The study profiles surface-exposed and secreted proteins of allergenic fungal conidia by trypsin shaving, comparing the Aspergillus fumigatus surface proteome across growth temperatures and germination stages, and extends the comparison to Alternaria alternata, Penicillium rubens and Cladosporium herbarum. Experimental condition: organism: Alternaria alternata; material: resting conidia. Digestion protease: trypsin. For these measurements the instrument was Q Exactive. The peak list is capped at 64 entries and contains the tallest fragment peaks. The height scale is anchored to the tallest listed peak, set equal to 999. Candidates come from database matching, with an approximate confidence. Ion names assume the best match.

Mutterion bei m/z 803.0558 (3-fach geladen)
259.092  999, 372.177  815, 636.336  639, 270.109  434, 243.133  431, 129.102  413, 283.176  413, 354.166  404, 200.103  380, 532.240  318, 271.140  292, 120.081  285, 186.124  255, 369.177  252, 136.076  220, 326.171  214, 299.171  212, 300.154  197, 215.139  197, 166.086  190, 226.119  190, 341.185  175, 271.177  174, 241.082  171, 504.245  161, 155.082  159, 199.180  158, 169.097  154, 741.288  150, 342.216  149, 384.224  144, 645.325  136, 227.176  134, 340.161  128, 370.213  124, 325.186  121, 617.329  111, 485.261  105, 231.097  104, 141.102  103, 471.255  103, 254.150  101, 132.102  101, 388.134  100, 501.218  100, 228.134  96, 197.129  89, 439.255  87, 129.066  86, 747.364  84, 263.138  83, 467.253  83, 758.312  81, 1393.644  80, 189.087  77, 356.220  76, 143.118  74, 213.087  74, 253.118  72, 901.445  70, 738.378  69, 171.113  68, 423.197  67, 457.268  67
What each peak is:
120.081	imm(F)
129.066	b2
136.076	imm(Y)
166.086	y1
200.103	b3
226.119	internal APG
228.134	internal GAV
253.118	y2
270.109	internal PGD
271.177	a4
283.176	internal PGK
299.171	b4
325.186	internal VAPG
340.161	internal PAGN
342.216	a5
354.166	y3
369.177	internal PGDV
370.213	b5
384.224	internal PGKT
471.255	internal PGKTS
532.240	internal PGDVY
636.336	y6
645.325	internal PGDVYI
738.378	b9
747.364	y7-H2O
901.445	b10
1393.644	y14
Shortlist:
1) AGAVAPGDVYIPAGNTGMEPGKTSF | secure, 99%
Formula: C106H163N27O35S
Theoretical neutral mass: 2406.1526 Da
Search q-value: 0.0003
Measured neutral mass: 2406.146 Da
Cleavage: one end was not made by the enzyme
Residues the ladder does not order: A1-G2, P6-V9, P12-E19, P20-K22